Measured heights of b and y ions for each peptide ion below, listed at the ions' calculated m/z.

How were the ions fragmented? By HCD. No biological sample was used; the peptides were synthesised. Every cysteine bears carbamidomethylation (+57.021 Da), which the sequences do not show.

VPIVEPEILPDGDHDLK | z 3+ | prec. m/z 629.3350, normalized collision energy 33
* 147.113  21.30% "y1+"
* 197.128  12.03% "b2+"
* 260.197  21.22% "y2+"
* 310.213  14.23% "b3+"
* 342.669  1.60% "y6++"
* 375.224  4.18% "y3+"
* 400.183  3.01% "y7++"
* 409.281  9.50% "b4+"
* 448.709  52.15% "y8++"
* 505.251  5.63% "y9++"
* 512.283  22.05% "y4+"
* 538.324  38.70% "b5+"
* 627.310  2.75% "y5+"
* 635.376  3.52% "b6+"
* 674.841  6.26% "y12++"
* 684.331  19.23% "y6+"
* 764.419  45.36% "b7+"
* 799.358  16.46% "y7+"
* 877.503  31.62% "b8+"
* 896.411  100.00% "y8+"
* 990.587  3.17% "b9+"
* 1009.495  7.82% "y9+"
* 1122.579  2.50% "y10+"
* 1348.674  3.34% "y12+"

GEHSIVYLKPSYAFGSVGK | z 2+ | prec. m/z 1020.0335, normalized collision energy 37
* 147.113  18.88% "y1+"
* 204.134  56.84% "y2+"
* 324.130  67.24% "b3+"
* 390.235  12.78% "y4+"
* 411.162  100.00% "b4+"
* 447.256  34.01% "y5+"
* 524.246  37.18% "b5+"
* 594.325  34.45% "y6+"
* 623.315  33.67% "b6+"
* 665.362  12.79% "y7+"
* 786.378  22.66% "b7+"
* 899.462  16.66% "b8+"
* 1012.510  53.66% "y10+"

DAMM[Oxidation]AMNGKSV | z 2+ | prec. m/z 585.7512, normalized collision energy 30
* 118.086  40.50% "y1+"
* 187.071  51.61% "b2+"
* 205.118  88.92% "y2+"
* 318.112  94.38% "b3+"
* 333.213  12.08% "y3+"
* 390.235  41.75% "y4+"
* 427.199  15.47% "y8++"
* 465.147  58.54% "b4+"
* 492.719  43.04% "y9++"
* 504.278  49.73% "y5+"
* 536.184  27.42% "b5+"
* 635.318  54.83% "y6+"
* 706.355  100.00% "y7+"
* 853.391  77.59% "y8+"
* 984.431  24.19% "y9+"

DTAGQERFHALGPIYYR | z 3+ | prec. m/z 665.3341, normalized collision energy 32
* 175.119  28.17% "y1+"
* 217.082  31.93% "b2+"
* 288.119  3.28% "b3+"
* 338.182  4.81% "y2+"
* 345.140  5.64% "b4+"
* 356.195  16.27% "y5++"
* 384.706  3.34% "y6++"
* 501.246  15.17% "y3+"
* 521.739  82.81% "b9++"
* 545.296  4.69% "y9++"
* 557.257  67.38% "b10++"
* 613.799  14.14% "b11++"
* 642.310  16.11% "b12++"
* 696.880  13.07% "y11++"
* 711.382  43.43% "y5+"
* 747.378  5.07% "b14++"
* 758.343  6.18% "b7+"
* 761.402  24.38% "y12++"
* 768.404  100.00% "y6+"
* 825.431  14.87% "y13++"
* 853.942  100.00% "y14++"
* 881.488  62.74% "y7+"
* 889.460  91.02% "y15++"
* 905.411  20.01% "b8+"
* 939.984  2.94% "y16++"
* 952.525  39.38% "y8+"
* 1042.470  4.95% "b9+"
* 1089.584  3.95% "y9+"
* 1113.507  2.59% "b10+"

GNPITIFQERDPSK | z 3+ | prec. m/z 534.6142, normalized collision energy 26
* 147.113  25.58% "y1+"
* 172.072  19.45% "b2+"
* 234.145  7.50% "y2+"
* 331.198  28.31% "y3+"
* 483.256  4.45% "b5+"
* 503.751  9.34% "y8++"
* 560.293  15.30% "y9++"
* 610.817  71.81% "y10++"
* 667.359  25.44% "y11++"
* 715.886  100.00% "y12++"
* 772.907  6.58% "y13++"
* 871.467  6.56% "b8+"